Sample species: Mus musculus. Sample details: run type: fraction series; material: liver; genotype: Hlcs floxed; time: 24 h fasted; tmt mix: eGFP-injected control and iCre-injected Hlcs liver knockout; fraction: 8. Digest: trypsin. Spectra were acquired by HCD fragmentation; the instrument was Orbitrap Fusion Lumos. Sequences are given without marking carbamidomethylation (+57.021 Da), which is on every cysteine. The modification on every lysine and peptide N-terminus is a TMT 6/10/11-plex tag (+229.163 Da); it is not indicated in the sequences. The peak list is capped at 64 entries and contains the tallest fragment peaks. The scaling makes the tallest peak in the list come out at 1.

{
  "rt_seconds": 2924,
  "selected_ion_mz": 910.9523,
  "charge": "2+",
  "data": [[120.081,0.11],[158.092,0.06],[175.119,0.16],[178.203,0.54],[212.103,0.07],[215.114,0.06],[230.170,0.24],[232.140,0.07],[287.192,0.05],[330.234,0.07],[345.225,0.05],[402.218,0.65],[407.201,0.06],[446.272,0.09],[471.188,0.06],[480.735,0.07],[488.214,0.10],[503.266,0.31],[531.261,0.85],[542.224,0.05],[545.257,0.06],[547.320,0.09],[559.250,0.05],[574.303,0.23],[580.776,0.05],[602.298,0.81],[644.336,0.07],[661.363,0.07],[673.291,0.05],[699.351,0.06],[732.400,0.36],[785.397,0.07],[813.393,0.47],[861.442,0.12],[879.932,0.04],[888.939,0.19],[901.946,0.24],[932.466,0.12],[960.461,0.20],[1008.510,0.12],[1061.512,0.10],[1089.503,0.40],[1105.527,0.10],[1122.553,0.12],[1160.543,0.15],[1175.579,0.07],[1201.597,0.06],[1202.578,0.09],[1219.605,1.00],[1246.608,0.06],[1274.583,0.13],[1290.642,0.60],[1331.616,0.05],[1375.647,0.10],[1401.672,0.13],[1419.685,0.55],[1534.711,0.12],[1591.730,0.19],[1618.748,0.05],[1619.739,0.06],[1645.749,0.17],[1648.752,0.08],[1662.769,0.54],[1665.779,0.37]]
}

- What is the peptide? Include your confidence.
  GDEAPNFEANTTIGR
Confidence: 99%

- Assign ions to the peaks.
  120.081 immonium F, 158.092 y1-NH3+, 175.119 y1+, 212.103 internal PN, 215.114 y2-NH3+, 230.170 tag ion, 232.140 y2+, 287.192 b1+, 345.225 y3+, 402.218 b2+, 446.272 y4+, 488.214 internal PNFE, 503.266 a3+, 531.261 b3+, 547.320 y5+, 559.250 internal PNFEA, 574.303 a4+, 602.298 b4+, 644.336 y6-NH3+, 661.363 y6+, 673.291 internal PNFEAN, 699.351 b5+, 732.400 y7+, 785.397 a6+, 813.393 b6+, 861.442 y8+, 901.946 parent-H2O++, 932.466 a7+, 960.461 b7+, 1008.510 y9+, 1061.512 a8+, 1089.503 b8+, 1105.527 y10-NH3+, 1122.553 y10+, 1160.543 b9+, 1201.597 y11-H2O+, 1202.578 y11-NH3+, 1219.605 y11+, 1274.583 b10+, 1290.642 y12+, 1401.672 y13-H2O+, 1419.685 y13+, 1534.711 y14+

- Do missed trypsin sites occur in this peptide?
  No missed sites.

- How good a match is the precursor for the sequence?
  The expected m/z is 910.9524, making the error -0.2 ppm.

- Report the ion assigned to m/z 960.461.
  m/z 960.461 is assigned as b7+, that is, the first 7 residues (GDEAPNF), charge 1+.